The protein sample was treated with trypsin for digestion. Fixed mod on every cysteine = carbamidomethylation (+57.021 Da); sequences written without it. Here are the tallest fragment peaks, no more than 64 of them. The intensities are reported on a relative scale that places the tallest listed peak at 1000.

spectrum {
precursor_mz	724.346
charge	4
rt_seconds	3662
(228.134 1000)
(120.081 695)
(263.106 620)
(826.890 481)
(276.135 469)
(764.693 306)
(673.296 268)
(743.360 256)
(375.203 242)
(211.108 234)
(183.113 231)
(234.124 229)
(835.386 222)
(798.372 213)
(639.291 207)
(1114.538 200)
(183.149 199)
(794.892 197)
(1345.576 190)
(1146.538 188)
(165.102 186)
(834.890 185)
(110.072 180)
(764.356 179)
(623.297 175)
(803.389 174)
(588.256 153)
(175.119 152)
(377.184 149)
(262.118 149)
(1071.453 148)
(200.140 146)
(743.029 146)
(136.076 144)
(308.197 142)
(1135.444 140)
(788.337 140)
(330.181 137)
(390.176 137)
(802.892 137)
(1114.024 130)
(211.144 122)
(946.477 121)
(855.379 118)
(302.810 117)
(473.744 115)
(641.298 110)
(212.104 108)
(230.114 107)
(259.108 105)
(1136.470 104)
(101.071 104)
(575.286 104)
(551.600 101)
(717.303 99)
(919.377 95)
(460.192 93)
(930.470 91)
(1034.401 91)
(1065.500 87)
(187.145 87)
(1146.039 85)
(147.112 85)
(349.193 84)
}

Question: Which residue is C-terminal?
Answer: R = arginine.

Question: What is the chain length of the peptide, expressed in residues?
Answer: It contains 25 residues.

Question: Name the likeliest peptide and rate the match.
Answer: INFQTPGM(ox)LSHPPIPITDMAEHM(ox)ER
Match probability: 98%

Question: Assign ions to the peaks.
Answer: 228.134 (b2), 120.081 (imm(F)), 826.890 (y14++), 764.693 (y20+++ isotope), 673.296 (y11++), 375.203 (b3), 211.108 (b2-NH3), 639.291 (internal PGM(ox)LSH), 794.892 (y14-CH4SO++), 1345.576 (y11), 1146.538 (y20++ isotope), 110.072 (imm(H)), 764.356 (y20+++), 588.256 (y4), 175.119 (y1), 377.184 (internal FQT), 1071.453 (y9-CH4SO), 200.140 (a2), 308.197 (internal PPI), 1135.444 (y9), 788.337 (y6), 390.176 (internal NFQ), 855.379 (y7-CH4SO), 641.298 (y11-CH4SO++), 101.071 (imm(Q)), 551.600 (y14+++), 717.303 (y5), 919.377 (y7), 460.192 (y7++), 1034.401 (y8), 1146.039 (y20++)